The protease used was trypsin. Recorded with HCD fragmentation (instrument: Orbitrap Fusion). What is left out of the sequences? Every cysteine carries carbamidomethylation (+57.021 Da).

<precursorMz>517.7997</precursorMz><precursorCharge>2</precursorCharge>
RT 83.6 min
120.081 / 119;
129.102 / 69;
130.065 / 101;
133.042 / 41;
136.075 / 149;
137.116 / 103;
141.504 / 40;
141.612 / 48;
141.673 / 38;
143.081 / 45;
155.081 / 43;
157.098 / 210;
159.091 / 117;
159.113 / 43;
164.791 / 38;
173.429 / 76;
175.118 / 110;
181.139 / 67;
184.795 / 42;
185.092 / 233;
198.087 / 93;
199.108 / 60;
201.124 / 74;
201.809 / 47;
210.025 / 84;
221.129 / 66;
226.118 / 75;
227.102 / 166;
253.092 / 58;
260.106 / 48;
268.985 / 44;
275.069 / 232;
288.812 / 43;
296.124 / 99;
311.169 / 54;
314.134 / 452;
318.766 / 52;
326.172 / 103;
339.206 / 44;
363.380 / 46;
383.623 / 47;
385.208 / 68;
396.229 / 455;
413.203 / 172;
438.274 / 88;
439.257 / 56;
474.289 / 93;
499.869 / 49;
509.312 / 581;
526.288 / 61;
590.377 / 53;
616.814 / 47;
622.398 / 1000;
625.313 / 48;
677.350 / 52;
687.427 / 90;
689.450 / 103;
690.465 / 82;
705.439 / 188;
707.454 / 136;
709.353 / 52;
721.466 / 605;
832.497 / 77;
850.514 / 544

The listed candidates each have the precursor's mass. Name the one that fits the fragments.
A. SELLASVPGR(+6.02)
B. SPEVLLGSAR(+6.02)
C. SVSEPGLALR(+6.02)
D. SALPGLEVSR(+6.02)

Answer B: SPEVLLGSAR(+6.02). b and y ions with a match: 3 for A, 12 for B, 2 for C and 2 for D.

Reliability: 0.99
Fragment annotation:
157.10 a2+
181.14 y1+
185.09 b2+
199.11 internal PE-CO
227.10 internal PE
296.12 b3-H2O+
314.13 b3+
326.17 internal PEV
339.21 y3+
385.21 a4+
396.23 y4+
413.20 b4+
439.26 internal PEVL
474.29 y9++
509.31 y5+
526.29 b5+
622.40 y6+
721.47 y7+
832.50 y8-H2O+
850.51 y8+